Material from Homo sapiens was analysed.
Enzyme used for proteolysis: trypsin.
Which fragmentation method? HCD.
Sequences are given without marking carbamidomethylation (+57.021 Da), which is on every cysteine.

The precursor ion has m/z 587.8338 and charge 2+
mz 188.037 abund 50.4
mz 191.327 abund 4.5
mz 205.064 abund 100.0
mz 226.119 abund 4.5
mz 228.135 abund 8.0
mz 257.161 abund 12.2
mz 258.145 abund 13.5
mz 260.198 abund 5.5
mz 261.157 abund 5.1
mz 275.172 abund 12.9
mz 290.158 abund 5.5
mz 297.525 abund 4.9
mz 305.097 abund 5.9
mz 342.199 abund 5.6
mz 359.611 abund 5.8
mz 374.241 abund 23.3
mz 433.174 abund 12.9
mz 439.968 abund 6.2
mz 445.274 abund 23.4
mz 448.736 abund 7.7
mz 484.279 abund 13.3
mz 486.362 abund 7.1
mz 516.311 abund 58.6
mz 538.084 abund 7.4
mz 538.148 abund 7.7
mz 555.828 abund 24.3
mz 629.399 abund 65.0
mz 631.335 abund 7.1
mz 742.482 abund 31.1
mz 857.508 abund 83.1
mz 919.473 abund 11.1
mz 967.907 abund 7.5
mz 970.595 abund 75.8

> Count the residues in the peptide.
It has 11 residues.

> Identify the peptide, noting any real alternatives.
GM(+15.99)IDLIAAVQK (0.99)

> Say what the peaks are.
205.064,b2+
228.135,int VQ
257.161,y2-H2O+
258.145,y2-NH3+
275.172,y2+
290.158,a3+
374.241,y3+
433.174,b4+
445.274,y4+
516.311,y5+
555.828,precursor-CH4SO++
629.399,y6+
742.482,y7+
857.508,y8+
970.595,y9+

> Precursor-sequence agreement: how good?
The calculated m/z comes out at 587.8286, for an error of +8.8 ppm.